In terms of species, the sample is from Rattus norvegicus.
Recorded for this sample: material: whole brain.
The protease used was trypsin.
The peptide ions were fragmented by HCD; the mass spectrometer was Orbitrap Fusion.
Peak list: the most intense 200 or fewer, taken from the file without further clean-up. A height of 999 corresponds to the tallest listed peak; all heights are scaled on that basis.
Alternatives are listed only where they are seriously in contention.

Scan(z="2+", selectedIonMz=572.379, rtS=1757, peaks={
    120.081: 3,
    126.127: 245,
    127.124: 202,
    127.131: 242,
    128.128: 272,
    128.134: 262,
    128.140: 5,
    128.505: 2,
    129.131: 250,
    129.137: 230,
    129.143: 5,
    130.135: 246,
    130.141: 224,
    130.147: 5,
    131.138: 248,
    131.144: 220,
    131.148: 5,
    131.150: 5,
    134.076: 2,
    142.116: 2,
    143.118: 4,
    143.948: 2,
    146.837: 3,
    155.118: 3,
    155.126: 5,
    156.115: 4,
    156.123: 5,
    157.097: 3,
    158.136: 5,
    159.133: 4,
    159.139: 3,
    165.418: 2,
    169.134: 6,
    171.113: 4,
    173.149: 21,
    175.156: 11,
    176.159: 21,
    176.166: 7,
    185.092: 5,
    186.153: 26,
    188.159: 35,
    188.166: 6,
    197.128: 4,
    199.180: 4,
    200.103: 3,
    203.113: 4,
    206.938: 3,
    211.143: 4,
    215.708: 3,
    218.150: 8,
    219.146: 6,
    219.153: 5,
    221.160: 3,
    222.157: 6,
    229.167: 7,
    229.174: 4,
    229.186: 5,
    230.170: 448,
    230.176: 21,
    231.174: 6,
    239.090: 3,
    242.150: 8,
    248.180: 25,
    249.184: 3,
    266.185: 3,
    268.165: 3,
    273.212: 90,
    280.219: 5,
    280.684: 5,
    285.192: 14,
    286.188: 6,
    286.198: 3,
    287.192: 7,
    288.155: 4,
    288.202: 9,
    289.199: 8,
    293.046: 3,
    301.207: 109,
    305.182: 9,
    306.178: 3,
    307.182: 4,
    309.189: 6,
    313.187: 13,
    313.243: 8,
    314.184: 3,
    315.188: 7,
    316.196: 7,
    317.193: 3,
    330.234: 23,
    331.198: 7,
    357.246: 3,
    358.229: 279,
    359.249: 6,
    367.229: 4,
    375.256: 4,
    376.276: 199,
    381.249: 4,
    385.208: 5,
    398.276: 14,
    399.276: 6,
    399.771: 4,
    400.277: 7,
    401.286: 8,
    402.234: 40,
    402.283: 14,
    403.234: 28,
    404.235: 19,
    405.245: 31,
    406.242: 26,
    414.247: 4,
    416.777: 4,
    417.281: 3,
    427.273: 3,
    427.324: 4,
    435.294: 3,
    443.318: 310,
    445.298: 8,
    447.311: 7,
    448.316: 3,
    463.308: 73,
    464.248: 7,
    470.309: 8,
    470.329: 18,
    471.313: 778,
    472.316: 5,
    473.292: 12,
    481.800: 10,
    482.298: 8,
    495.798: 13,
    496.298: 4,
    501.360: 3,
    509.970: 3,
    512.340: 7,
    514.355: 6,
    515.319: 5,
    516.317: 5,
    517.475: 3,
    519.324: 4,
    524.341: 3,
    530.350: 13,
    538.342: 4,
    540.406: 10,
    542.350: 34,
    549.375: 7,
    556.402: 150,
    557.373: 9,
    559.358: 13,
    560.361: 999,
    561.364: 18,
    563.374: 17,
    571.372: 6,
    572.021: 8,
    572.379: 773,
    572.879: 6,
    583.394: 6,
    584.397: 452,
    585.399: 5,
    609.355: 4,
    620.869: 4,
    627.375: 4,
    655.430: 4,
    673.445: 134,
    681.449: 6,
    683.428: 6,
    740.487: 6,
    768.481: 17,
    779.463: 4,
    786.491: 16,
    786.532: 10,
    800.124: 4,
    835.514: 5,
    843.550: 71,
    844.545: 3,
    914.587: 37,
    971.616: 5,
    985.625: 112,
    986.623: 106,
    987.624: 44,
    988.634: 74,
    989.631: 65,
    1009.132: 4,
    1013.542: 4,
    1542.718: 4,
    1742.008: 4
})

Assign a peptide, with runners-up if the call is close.
(tmt)-AGLIPSK(tmt)
Chance of being right: 0.99
Alternative assignments: nothing close

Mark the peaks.
126.127  reporter ion
127.124  reporter ion
127.131  reporter ion
128.128  reporter ion
128.134  reporter ion
128.140  reporter ion
129.131  reporter ion
129.137  reporter ion
129.143  reporter ion
130.135  reporter ion
130.141  reporter ion
130.147  reporter ion
131.138  reporter ion
131.144  reporter ion
131.148  reporter ion
131.150  reporter ion
143.118  internal GL-28
157.097  internal PS-28
171.113  internal GL
185.092  internal PS
211.143  internal IP
230.170  whole tag
231.174  whole tag M+1
273.212  a1
301.207  b1
330.234  a2
358.229  b2
359.249  y1-17
376.276  y1
381.249  internal GLIP
443.318  a3
445.298  y2-18
463.308  y2
471.313  b3
472.316  b3 M+1
542.350  y3-18
556.402  a4
560.361  y3
561.364  y3 M+1
563.374  precursor-18^2
572.379  precursor^2
572.879  precursor^2 M+1
584.397  b4
585.399  b4 M+1
655.430  y4-18
673.445  y4
681.449  b5
740.487  a6
768.481  b6
786.532  y5
843.550  y6

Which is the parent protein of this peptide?
MAGUK p55 subfamily member 3 (Mpp3, O88954), residues 283 to 289 (shared; other genes: 2).

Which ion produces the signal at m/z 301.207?
m/z 301.207 is b1: the first residue (A), charge 1+.

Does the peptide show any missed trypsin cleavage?
Zero.

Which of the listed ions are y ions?
y1, y2, y3, y4, y5 and y6.